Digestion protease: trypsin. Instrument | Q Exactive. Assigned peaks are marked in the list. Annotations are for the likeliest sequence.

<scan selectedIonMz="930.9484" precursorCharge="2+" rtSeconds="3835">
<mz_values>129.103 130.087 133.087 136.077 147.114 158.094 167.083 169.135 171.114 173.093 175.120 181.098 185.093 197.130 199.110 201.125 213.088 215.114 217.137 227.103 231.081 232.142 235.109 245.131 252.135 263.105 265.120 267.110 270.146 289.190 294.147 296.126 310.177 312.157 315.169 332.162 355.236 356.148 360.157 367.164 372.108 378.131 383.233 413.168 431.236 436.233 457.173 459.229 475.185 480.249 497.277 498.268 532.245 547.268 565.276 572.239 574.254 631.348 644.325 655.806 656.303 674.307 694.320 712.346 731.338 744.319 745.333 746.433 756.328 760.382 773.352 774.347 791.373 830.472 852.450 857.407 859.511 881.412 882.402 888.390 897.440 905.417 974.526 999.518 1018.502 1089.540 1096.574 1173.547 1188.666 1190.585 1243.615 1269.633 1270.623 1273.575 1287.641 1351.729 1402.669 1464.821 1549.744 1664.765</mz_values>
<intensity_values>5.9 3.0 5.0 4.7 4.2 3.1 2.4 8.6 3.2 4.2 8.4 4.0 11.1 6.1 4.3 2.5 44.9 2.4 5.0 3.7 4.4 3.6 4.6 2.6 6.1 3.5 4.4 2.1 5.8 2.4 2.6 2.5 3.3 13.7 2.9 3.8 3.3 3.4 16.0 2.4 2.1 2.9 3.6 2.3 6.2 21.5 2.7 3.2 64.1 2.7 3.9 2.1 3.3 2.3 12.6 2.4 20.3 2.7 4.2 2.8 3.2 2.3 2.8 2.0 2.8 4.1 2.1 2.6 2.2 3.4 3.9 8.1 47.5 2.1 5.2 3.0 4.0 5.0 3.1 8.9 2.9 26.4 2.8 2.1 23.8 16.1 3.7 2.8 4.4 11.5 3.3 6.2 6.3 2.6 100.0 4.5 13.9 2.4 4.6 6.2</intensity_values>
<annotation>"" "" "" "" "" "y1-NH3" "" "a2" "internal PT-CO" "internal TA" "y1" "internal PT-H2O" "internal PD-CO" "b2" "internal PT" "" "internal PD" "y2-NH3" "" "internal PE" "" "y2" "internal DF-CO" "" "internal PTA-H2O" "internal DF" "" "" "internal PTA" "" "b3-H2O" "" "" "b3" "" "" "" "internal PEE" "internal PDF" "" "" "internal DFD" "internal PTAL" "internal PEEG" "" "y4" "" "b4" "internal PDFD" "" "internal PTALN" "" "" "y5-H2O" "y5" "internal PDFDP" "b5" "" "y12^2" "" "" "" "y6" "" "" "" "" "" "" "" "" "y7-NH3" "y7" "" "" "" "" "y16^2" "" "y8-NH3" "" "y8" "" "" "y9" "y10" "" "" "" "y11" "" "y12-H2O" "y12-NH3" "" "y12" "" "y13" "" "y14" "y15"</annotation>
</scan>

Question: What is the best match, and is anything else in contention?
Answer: VPDFDPTALNPEEGFGR
Match probability: 99%